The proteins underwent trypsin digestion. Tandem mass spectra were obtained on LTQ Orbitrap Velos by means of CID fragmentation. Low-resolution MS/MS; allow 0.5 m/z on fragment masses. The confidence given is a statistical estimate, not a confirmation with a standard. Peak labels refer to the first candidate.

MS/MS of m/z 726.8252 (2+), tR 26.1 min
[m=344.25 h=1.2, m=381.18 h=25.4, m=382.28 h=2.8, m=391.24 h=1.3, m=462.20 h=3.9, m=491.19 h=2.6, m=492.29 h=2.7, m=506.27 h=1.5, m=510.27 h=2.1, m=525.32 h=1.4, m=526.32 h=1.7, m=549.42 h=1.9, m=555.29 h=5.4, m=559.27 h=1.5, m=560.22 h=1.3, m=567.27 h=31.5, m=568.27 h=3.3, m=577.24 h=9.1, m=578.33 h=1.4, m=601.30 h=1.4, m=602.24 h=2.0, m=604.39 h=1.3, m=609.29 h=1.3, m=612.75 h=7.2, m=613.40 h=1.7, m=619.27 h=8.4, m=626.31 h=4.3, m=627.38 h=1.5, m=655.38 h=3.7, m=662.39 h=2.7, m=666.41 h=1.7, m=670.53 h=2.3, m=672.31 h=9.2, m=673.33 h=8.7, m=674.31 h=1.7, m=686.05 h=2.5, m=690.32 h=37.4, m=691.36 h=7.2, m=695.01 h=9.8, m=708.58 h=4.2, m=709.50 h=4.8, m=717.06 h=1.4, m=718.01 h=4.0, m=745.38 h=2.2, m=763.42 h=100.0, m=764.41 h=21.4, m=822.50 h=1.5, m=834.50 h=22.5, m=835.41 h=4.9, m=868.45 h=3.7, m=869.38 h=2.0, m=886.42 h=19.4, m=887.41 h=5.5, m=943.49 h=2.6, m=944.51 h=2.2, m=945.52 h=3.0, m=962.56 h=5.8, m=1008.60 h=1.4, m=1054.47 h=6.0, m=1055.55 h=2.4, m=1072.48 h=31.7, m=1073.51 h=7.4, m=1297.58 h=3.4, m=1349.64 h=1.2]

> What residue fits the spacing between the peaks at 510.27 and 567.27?
The peaks are 57.00 apart, matching glycine (G) with residue mass 57.02.

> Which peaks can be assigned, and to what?
381.18 (y3+); 510.27 (y4+); 567.27 (y5+); 763.42 (y7+); 834.50 (y8+); 962.56 (y9+); 555.29 (y10++); 612.75 (y11++); 670.53 (y12++); 491.19 (b4+); 619.27 (b5+); 690.32 (b6+); 886.42 (b8+); 943.49 (b9+); 1072.48 (b10+); 1297.58 (b12+); 492.29 (y4-H2O+); 745.38 (y7-H2O+); 945.52 (y9-NH3+); 601.30 (b5-H2O+); 602.24 (b5-NH3+); 672.31 (b6-H2O+); 868.45 (b8-H2O+); 1054.47 (b10-H2O+); 662.39 (a6+); 718.01 (parent-H2O++); 568.27 (y5+ isotope); 691.36 (b6+ isotope); 764.41 (y7+ isotope); 835.41 (y8+ isotope); 887.41 (b8+ isotope); 1073.51 (b10+ isotope)

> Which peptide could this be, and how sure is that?
IDDM(ox)QAPVGEPQH (high, 99%)

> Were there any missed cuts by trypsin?
No site was missed.

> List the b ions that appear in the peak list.
b4, b5, b6, b8, b9, b10 and b12.

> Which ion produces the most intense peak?
It is y7+ at m/z 763.42: the last 7 residues (PVGEPQH), charge 1+.

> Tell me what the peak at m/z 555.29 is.
m/z 555.29 represents y10++, namely the last 10 residues (MQAPVGEPQH), charge 2+.